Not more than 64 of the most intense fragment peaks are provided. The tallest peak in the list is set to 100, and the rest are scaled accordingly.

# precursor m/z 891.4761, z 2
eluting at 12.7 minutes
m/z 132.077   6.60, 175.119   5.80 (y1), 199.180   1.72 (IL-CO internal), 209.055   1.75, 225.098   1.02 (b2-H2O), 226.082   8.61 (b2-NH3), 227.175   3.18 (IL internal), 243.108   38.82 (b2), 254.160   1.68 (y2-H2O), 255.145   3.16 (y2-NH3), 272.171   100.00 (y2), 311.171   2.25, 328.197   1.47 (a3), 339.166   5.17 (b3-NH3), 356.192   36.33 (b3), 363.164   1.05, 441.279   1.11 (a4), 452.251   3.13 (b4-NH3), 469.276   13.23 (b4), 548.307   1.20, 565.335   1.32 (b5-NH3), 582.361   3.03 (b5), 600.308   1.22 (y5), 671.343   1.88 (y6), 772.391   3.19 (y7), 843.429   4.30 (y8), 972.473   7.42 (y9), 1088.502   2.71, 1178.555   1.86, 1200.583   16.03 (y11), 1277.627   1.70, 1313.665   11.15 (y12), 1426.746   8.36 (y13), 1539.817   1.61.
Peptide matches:
#1 NQILIIDEATANVDPR, probability 99%
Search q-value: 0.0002
Neutral mass: 1780.938 Da

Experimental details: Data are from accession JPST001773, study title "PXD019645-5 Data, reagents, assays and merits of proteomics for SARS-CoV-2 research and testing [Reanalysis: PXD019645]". enzyme=trypsin. Source instrument: Orbitrap Fusion Lumos.